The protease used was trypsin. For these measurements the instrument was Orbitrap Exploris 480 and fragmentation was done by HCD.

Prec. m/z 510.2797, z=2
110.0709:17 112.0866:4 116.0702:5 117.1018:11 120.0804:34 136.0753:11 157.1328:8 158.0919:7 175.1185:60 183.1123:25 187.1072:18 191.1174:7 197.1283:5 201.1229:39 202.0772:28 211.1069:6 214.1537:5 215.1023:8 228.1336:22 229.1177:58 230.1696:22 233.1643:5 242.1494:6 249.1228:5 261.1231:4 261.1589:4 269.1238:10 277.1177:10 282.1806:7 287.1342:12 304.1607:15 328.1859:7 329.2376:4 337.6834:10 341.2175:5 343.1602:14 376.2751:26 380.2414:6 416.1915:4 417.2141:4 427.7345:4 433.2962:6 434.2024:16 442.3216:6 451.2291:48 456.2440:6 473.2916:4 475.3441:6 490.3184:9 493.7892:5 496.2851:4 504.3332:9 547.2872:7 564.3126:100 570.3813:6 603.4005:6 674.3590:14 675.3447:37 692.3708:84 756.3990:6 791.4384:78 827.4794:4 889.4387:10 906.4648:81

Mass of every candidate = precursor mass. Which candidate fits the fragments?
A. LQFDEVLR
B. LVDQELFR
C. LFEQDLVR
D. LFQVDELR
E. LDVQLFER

E
Matching the b and y ions to the spectrum gives 3 for A, 6 for B, 3 for C, 3 for D and 10 for E.

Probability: 0.99
Matched peaks: imm R-17 = 112.0866, imm F = 120.0804, y1-17 = 158.0919, y1 = 175.1185, internal DV-28 = 187.1072, a2 = 201.1229, b2-18 = 211.1069, internal QL-28 = 214.1537, internal DV = 215.1023, internal VQ = 228.1336, b2 = 229.1177, internal LF-28 = 233.1643, internal QL = 242.1494, internal FE-28 = 249.1228, internal LF = 261.1589, internal FE = 277.1177, y2-17 = 287.1342, y2 = 304.1607, b3 = 328.1859, y5-18^2+ = 337.6834, internal VQL = 341.2175, internal DVQ = 343.1602, y3-17 = 434.2024, y3 = 451.2291, b4 = 456.2440, y4-17 = 547.2872, y4 = 564.3126, y5-18 = 674.3590, y5-17 = 675.3447, y5 = 692.3708, y6 = 791.4384, y7-17 = 889.4387, y7 = 906.4648